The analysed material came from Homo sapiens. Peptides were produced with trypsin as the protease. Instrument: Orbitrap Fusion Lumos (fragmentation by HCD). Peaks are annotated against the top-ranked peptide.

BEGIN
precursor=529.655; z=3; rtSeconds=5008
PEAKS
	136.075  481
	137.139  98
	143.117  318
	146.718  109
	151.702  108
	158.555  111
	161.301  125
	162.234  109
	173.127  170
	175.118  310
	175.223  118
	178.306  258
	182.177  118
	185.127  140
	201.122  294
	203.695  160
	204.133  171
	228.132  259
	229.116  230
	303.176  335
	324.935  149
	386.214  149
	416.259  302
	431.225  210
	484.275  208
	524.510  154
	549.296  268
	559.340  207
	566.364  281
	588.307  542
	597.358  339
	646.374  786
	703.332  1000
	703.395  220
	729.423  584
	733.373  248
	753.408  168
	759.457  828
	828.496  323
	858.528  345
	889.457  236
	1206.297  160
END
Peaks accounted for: 204.133 (y2 +GK), 559.340 (y5 +LEI), 646.374 (y6 +S), 759.457 (y7 +L), 858.528 (y8 +V), 566.364 (b5), 729.423 (b6 +Y), 828.496 (b7 +V), 431.225 (internal PGIY), 136.075 (imm. Y)
Shortlist: {"[Carbamidomethyl]-KIPGIYVLSLEIGK": "doubtful, 30%", "K[Carbamidomethyl]IPGIYVLSLEIGK": "doubtful, 5%"}
The site of the modification is ambiguous.